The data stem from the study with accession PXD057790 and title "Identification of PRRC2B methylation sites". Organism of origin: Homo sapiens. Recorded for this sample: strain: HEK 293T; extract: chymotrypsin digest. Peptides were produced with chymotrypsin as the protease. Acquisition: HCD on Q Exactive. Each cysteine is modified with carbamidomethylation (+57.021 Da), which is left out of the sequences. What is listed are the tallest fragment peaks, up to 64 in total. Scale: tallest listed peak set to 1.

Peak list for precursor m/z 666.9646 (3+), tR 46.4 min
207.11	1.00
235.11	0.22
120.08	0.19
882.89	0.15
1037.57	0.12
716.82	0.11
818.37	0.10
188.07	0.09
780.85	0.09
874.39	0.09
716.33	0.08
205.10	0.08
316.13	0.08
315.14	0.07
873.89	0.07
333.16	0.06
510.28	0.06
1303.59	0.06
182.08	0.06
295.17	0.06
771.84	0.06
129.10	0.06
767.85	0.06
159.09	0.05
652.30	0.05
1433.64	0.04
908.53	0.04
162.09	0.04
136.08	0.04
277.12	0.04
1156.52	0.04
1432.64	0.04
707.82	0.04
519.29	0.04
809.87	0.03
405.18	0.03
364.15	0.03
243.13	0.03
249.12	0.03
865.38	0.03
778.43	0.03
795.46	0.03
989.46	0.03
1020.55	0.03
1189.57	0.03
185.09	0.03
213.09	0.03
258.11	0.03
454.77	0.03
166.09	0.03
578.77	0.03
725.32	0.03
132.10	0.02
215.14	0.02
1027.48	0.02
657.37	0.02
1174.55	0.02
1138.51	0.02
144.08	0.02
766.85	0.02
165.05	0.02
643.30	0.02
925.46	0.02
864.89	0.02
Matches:
* SFETTDESLRSHFEQW, probability 99%
Mods: none
Elemental formula: C88H123N23O31
Calculated mass: 1997.8755 Da
Explained intensity: 59%
Cleavages seen: 8 of 15
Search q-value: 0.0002
Precursor neutral mass: 1997.872 Da
Peaks accounted for: 120.08 (imm. F); 159.09 (imm. W); 205.10 (y(1)); 207.11 (a(2)); 235.11 (b(2)); 249.12 (internal-FE-28); 258.11 (internal-EQ); 277.12 (internal-FE); 315.14 (y(2)-18); 316.13 (y(2)-17); 333.16 (y(2)); 364.15 (b(3)); 405.18 (internal-FEQ); 767.85 (y(12)^2); 809.87 (y(13)-17^2); 818.37 (y(13)^2); 873.89 (y(14)-18^2); 874.39 (y(14)-17^2); 882.89 (y(14)^2); 989.46 (y(7)); 1189.57 (y(9)); 1433.64 (y(11))